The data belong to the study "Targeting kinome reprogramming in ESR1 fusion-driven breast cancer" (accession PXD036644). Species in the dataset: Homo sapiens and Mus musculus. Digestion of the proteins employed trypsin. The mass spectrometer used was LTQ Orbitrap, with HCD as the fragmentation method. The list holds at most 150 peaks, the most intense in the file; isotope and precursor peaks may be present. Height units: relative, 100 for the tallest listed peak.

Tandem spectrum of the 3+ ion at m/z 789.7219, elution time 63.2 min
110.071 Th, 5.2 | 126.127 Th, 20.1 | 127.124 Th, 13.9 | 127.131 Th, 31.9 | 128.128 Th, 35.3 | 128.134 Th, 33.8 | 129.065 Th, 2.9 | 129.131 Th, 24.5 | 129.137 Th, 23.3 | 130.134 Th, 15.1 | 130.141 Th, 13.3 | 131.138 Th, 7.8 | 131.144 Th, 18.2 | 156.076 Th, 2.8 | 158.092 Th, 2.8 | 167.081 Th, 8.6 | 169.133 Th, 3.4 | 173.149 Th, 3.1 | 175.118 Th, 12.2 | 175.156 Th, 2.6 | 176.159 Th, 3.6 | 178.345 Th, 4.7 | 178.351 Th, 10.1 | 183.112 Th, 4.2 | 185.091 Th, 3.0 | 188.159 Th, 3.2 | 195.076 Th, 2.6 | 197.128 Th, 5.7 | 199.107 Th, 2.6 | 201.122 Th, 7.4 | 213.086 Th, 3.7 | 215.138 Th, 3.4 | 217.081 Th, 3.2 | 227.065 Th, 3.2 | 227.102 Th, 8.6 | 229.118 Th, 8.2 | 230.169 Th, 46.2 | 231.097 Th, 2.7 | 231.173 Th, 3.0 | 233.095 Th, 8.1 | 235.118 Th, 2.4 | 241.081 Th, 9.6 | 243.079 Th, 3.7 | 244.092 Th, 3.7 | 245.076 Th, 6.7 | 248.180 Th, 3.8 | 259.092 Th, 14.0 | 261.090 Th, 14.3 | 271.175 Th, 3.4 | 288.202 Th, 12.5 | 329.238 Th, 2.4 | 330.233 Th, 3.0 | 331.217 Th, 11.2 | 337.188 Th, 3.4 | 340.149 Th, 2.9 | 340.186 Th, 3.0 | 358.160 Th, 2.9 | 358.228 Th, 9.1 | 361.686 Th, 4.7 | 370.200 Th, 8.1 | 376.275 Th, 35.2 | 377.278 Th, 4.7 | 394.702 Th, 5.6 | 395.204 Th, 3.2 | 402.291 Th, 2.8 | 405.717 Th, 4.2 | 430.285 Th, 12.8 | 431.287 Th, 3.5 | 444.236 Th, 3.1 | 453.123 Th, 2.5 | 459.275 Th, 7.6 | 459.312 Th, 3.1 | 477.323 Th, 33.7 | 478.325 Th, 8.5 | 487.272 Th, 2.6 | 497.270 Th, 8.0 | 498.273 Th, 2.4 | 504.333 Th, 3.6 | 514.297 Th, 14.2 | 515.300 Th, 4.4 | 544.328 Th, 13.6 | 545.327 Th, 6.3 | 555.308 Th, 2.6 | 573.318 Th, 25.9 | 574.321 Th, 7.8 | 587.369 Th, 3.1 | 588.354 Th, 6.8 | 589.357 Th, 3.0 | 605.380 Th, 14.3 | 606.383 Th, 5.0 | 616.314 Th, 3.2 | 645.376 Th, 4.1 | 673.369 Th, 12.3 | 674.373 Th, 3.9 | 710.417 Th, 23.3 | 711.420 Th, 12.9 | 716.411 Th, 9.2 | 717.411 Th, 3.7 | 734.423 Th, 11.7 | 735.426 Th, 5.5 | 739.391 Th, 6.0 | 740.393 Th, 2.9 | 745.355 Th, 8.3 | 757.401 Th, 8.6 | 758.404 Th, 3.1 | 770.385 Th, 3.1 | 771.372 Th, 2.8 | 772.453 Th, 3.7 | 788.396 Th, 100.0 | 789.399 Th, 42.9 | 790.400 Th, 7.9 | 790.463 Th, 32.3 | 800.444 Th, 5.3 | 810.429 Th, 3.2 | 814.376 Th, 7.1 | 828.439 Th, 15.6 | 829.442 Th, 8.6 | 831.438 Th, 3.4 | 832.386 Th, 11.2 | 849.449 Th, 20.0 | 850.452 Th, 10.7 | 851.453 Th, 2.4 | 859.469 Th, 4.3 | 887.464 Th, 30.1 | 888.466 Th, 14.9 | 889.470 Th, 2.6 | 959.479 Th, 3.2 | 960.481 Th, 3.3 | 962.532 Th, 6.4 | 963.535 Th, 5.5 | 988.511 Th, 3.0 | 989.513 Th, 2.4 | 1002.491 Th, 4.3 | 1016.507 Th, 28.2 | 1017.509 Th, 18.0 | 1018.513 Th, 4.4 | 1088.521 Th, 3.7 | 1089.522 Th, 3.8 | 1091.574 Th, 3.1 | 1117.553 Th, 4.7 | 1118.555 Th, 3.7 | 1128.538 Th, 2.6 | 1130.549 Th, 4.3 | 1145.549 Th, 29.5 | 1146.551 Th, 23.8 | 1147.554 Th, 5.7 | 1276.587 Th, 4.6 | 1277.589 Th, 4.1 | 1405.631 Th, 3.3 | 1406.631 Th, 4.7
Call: (tmt)-TVNEDVEEMEIDEQTK(tmt) (confident)
Modifications: a TMT 6/10/11-plex tag on the N-terminus and a TMT 6/10/11-plex tag on K16
Chemical formula: C93[13C]8H165N21[15N]2O39S
Precursor error: -5.3 ppm
Matched intensity: 53%
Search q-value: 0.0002
From protein: Bromodomain adjacent to zinc finger domain protein 1A (BAZ1A, Q9NRL2)
Location: 1030-1045
Taxon: Homo sapiens
Observed mass: 2366.144 Da
Residues whose order the peaks leave open: D5-V6
Assigned peaks:
mz,ion
376.275,y1
477.323,y2
605.380,y3
734.423,y4
849.449,y5
962.532,y6
1091.574,y7
331.217,b1
430.285,b2
544.328,b3
673.369,b4
887.464,b6
1016.507,b7
1145.549,b8
1276.587,b9
1405.631,b10
459.312,y2-H2O
587.369,y3-H2O
588.354,y3-NH3
716.411,y4-H2O
831.438,y5-H2O
770.385,b5-H2O
771.372,b5-NH3
402.291,a2
645.376,a4
859.469,a6
988.511,a7
1117.553,a8
340.149,int VEE-H2O
358.160,int VEE
230.169,cleaved tag
126.127,reporter ion
127.124,reporter ion
127.131,reporter ion
128.128,reporter ion
128.134,reporter ion
129.131,reporter ion
129.137,reporter ion
130.134,reporter ion
130.141,reporter ion
131.138,reporter ion
131.144,reporter ion
231.173,cleaved tag iso1
377.278,y1 iso1
431.287,b2 iso1
478.325,y2 iso1
545.327,b3 iso1
589.357,y3-NH3 iso1
606.383,y3 iso1
674.373,b4 iso1
717.411,y4-H2O iso1
735.426,y4 iso1
850.452,y5 iso1
851.453,y5 iso2
888.466,b6 iso1
889.470,b6 iso2
963.535,y6 iso1
989.513,a7 iso1
1017.509,b7 iso1
1018.513,b7 iso2
1118.555,a8 iso1
1146.551,b8 iso1
1147.554,b8 iso2
1277.589,b9 iso1
1406.631,b10 iso1